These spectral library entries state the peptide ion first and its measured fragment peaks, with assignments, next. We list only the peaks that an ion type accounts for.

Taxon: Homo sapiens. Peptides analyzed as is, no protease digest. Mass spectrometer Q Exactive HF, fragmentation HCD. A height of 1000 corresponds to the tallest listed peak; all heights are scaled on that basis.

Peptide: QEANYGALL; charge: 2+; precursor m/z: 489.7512
84.045:29 = immonium E-18
86.097:1000 = immonium L/I
87.056:20 = immonium N
101.072:21 = a1
102.056:46 = immonium E
132.103:210 = y1
136.076:94 = immonium Y
157.134:40 = internal AL-28
185.129:26 = internal AL
186.088:13 = internal AN
241.083:13 = b2-17
245.187:65 = y2
258.109:25 = b2
329.147:15 = b3
443.191:21 = b4
588.244:12 = b5-18
589.230:16 = b5-17
606.257:12 = b5
646.252:20 = b6-17
663.277:12 = b6
716.299:13 = b7-18
717.289:21 = b7-17
734.316:17 = b7
Confidence: very high, 99%

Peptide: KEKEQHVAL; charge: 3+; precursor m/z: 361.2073
84.045:48 = immonium E-18
84.082:532 = immonium K-17
86.097:1000 = immonium L/I
101.108:26 = a1
102.056:65 = immonium E
110.072:183 = immonium H
132.102:484 = y1
185.129:20 = y2-18
203.140:103 = y2
240.135:30 = b2-18
241.119:30 = b2-17
284.169:24 = y5^2
369.211:23 = b3-17
381.699:22 = b6-18^2
382.191:226 = b6-17^2
390.705:221 = b6^2
431.726:96 = b7-17^2
440.240:92 = b7^2
467.243:46 = b8-17^2
475.757:26 = b8^2
523.264:24 = internal KEQH
Confidence: very high, 98%

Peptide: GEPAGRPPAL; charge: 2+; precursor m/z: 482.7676
70.066:645 = immonium P
84.045:69 = immonium E-18
86.097:325 = immonium L/I
101.072:32 = internal AG-28
102.056:70 = immonium E
112.088:14 = immonium R-17
129.066:11 = internal AG
132.103:117 = y1
141.103:175 = internal PA-28
159.077:236 = a2
169.098:154 = internal PA
187.072:155 = b2
195.113:10 = internal PP
226.120:25 = internal PAG
285.167:15 = internal AGR
382.222:46 = internal PAGR
389.733:1000 = y8^2
397.245:53 = y4
479.274:13 = internal PAGRP
610.370:246 = y6
681.407:319 = y7
778.459:173 = y8
Confidence: very high, 99%